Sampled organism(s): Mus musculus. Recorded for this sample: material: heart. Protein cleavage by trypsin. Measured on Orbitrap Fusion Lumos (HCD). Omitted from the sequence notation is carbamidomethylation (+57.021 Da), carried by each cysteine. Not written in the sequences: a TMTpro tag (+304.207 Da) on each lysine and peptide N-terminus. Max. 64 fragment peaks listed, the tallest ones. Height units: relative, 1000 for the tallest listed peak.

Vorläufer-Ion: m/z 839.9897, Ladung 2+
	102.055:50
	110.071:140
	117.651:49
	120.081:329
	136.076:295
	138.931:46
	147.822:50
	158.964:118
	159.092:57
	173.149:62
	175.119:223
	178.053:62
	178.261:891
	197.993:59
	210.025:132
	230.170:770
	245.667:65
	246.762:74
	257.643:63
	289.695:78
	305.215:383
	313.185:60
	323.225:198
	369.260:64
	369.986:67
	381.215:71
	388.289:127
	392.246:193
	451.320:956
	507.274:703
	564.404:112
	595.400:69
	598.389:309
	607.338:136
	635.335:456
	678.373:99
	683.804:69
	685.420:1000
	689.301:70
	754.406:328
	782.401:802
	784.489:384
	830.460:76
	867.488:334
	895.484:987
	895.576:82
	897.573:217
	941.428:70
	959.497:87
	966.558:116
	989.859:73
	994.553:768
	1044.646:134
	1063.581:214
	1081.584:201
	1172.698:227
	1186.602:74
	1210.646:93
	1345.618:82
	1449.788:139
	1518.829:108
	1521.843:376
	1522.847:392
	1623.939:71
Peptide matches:
  SDQFLVSFK [very high, 99%]
PTMs: only the fixed ones | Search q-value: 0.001 | Protein: ATP synthase F(1) complex subunit gamma, mitochondrial (Atp5f1c, Q91VR2) | Protein positions: 146-154 | Taxon: Mus musculus
Marked peaks: 120.081 -> imm F | 305.215 -> tag ion | 392.246 -> b1 | 451.320 -> y1 | 507.274 -> b2 | 598.389 -> y2 | 607.338 -> a3 | 635.335 -> b3 | 685.420 -> y3 | 754.406 -> a4 | 782.401 -> b4 | 784.489 -> y4 | 867.488 -> a5 | 895.484 -> b5 | 897.573 -> y5 | 966.558 -> a6 | 994.553 -> b6 | 1044.646 -> y6 | 1063.581 -> b7-H2O | 1081.584 -> b7 | 1172.698 -> y7 | 1210.646 -> b8-H2O